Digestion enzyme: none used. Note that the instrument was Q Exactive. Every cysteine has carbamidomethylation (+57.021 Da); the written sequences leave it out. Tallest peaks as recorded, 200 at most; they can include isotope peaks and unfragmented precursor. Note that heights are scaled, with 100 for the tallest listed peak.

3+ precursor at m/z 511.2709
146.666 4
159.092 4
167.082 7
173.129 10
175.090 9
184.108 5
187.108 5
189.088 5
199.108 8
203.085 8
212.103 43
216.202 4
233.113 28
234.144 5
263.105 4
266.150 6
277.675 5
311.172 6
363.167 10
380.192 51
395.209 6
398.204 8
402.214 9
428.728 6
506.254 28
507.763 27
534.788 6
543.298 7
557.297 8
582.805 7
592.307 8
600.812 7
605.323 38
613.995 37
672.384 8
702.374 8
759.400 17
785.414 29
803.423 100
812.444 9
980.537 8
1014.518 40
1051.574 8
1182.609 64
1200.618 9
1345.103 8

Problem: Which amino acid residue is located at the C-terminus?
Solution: Aspartate, symbol D.

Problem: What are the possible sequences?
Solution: MAFRVPTPNVSVVD
Probability correct: 0.99

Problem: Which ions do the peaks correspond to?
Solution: 803.423: b7, 1182.609: b11-H2O, 212.103: int. PN, 1014.518: b9, 605.323: b5, 785.414: b7-H2O, 233.113: y2, 506.254: b4, 507.763: b9++, 175.090: a2, 402.214: b7++, 1200.618: b11, 398.204: int. PNVS, 702.374: b6, 199.108: int. PT, 203.085: b2, 557.297: b10++, 600.812: b11++, 311.172: int. PNV, 187.108: int. VS, 184.108: int. PN-CO

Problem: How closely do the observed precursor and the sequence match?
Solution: A theoretical m/z of 511.2694 puts the error at +2.9 ppm.

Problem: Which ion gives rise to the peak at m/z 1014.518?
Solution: The ion at m/z 1014.518 is b9, corresponding to the first 9 residues (MAFRVPTPN), charge 1+.

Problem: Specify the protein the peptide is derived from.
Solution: Glyceraldehyde-3-phosphate dehydrogenase, testis-specific (Gapdhs, Q64467, Mus musculus), residues 335 to 348; number of other genes with the same peptide: 3.